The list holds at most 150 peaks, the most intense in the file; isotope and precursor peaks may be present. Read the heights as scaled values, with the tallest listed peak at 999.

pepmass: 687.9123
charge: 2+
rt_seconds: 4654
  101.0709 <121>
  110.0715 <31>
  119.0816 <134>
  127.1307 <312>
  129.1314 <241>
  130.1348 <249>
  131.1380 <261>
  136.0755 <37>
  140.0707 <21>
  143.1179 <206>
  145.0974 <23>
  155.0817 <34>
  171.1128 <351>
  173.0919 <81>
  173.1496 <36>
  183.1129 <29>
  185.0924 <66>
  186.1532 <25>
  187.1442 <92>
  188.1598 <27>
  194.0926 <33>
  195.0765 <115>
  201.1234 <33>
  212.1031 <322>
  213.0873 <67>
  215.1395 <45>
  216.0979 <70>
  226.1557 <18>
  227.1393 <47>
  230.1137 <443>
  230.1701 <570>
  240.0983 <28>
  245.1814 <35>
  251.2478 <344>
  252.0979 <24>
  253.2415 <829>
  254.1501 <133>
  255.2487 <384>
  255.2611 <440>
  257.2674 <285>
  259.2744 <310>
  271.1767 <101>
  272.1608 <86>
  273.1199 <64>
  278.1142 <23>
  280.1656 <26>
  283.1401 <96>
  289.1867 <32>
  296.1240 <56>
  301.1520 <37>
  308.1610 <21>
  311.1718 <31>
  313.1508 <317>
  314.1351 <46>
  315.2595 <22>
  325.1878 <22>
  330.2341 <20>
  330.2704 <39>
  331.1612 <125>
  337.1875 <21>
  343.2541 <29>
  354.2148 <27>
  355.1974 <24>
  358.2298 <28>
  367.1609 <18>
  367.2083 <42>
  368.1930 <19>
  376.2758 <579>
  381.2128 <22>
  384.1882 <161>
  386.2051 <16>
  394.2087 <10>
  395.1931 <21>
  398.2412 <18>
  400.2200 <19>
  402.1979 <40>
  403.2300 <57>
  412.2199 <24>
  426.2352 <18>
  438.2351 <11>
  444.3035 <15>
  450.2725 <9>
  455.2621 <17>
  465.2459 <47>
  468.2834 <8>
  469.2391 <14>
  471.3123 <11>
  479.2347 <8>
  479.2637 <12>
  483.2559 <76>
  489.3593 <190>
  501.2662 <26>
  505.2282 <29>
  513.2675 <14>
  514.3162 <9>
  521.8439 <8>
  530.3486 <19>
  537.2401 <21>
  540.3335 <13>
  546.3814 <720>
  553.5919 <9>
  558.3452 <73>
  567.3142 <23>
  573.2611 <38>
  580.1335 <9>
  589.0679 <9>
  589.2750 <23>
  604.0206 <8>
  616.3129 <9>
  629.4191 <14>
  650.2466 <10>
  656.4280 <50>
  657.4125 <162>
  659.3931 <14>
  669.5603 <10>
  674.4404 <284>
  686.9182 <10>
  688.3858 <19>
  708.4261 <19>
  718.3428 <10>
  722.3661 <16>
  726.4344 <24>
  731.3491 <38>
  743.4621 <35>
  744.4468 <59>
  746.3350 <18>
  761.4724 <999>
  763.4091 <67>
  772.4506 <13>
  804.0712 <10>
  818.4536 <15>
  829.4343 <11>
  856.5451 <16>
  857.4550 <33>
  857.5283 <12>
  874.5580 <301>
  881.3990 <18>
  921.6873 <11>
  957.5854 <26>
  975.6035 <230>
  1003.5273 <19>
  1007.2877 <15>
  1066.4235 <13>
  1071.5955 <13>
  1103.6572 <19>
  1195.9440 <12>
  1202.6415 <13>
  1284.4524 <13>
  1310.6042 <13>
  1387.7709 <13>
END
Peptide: VATQTISQGLK(tmt) (0.99)
PTMs: a TMT 6/10/11-plex tag on K11
Monoisotopic mass: 1373.8081 Da
Organism: Mytilus galloprovincialis
Neutral mass: 1373.810 Da
Residues whose order the peaks leave open: V1-A2
Fragment ions: 101.0709 is Imm-Q | 127.1307 is reporter ion | 129.1314 is reporter ion | 130.1348 is reporter ion | 131.1380 is reporter ion | 143.1179 is a(2) | 171.1128 is b(2) | 230.1701 is whole tag | 254.1501 is b(3)-H2O | 272.1608 is b(3) | 273.1199 is internal SQG | 283.1401 is internal ATQ-H2O | 301.1520 is internal ATQ | 313.1508 is internal TQT-H2O | 331.1612 is internal TQT | 376.2758 is y(1) | 386.2051 is internal ISQG | 400.2200 is b(4) | 402.1979 is internal ATQT | 483.2559 is b(5)-H2O | 489.3593 is y(2) | 501.2662 is b(5) | 546.3814 is y(3) | 656.4280 is y(4)-H2O | 657.4125 is y(4)-NH3 | 674.4404 is y(4) | 743.4621 is y(5)-H2O | 744.4468 is y(5)-NH3 | 761.4724 is y(5) | 829.4343 is b(8) | 856.5451 is y(6)-H2O | 857.5283 is y(6)-NH3 | 874.5580 is y(6) | 957.5854 is y(7)-H2O | 975.6035 is y(7) | 1103.6572 is y(8)

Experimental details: The sample analysed here came from Mytilus galloprovincialis. Protease used: trypsin. Instrument: LTQ Orbitrap Elite.